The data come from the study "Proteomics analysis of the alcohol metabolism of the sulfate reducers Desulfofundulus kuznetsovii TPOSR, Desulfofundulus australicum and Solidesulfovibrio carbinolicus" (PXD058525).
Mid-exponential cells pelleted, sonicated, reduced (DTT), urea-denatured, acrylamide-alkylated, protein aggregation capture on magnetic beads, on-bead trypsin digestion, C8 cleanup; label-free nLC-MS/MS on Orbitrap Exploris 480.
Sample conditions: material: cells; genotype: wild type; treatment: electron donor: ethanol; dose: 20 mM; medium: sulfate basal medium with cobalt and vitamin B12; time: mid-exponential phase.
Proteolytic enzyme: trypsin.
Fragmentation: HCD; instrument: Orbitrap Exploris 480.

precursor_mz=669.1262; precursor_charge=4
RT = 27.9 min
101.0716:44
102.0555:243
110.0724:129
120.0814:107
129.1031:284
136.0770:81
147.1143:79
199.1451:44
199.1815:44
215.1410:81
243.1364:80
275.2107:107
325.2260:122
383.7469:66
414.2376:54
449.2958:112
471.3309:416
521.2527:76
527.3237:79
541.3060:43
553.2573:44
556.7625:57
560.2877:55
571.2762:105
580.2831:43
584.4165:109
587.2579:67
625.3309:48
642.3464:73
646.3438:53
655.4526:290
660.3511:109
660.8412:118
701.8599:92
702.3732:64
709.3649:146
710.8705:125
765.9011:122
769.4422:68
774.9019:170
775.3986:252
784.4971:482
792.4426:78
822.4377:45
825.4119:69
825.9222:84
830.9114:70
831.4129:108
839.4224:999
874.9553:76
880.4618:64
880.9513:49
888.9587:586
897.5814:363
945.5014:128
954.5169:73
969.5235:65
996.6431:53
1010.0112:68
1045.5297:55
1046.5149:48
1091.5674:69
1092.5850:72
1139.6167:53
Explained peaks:
y1	147.1143
y2	275.2107
y4	471.3309
y5	584.4165
y6	655.4526
y7	784.4971
y8	897.5814
y8++	449.2958
y9	996.6431
b4	414.2376
b5	527.3237
b7	769.4422
b9	954.5169
b12++	660.3511
b13++	710.8705
b14++	774.9019
b15++	839.4224
b16++	888.9587
b17++	945.5014
b18++	1010.0112
b19++	1045.5297
y1-H2O	129.1031
y7-H2O++	383.7469
b13-H2O++	701.8599
b14-H2O++	765.9011
b15-NH3++	830.9114
internal LE-CO	215.1410
internal LE	243.1364
internal PVK	325.2260
immonium Q	101.0716
immonium E	102.0555
immonium H	110.0724
b14++ isotope	775.3986
b15-NH3++ isotope	831.4129
Candidate: KGEVLLEANHPMTQEVLEALPVKK [0.99]
Modifications: none | Formula: C119H201N31O36S | Monoisotopic mass: 2672.4571 Da | Matched intensity: 75% | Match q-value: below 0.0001 | Source protein: DNA-directed RNA polymerase subunit beta (rpoB, A0A4P6HLU9) | Neutral mass: 2672.476 Da